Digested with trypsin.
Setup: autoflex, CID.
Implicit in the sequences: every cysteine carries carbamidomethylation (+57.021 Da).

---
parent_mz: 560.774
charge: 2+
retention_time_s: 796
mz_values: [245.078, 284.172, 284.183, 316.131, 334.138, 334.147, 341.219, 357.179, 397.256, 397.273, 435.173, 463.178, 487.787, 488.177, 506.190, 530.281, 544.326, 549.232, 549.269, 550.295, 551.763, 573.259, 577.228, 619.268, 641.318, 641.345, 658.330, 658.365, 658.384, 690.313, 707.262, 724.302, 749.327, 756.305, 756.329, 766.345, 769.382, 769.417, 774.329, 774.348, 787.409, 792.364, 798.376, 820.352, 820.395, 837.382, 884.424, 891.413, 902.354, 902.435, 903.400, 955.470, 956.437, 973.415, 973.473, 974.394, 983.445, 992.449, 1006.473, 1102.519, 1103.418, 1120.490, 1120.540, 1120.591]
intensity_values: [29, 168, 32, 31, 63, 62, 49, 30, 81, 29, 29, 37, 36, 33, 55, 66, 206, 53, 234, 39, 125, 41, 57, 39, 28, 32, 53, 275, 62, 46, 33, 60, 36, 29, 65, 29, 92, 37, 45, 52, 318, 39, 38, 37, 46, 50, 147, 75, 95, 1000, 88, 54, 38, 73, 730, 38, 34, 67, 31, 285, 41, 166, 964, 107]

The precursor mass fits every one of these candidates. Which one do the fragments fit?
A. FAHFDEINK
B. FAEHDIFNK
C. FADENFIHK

Option C. Match counts for b and y ions: 2 for A, 2 for B and 12 for C.

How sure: secure
Peaks accounted for: 284.172 = y2, 397.256 = y3, 544.326 = y4, 658.365 = y5, 787.409 = y6, 902.435 = y7, 973.473 = y8, 334.138 = b3, 463.178 = b4, 577.228 = b5, 724.302 = b6, 837.382 = b7, 641.345 = y5-NH3, 884.424 = y7-H2O, 955.470 = y8-H2O, 316.131 = b3-H2O, 707.262 = b6-NH3, 820.352 = b7-NH3, 956.437 = b8-H2O, 549.232 = a5, 551.763 = precursor-H2O++, 1120.540 = precursor, 245.078 = internal DE, 506.190 = internal DENF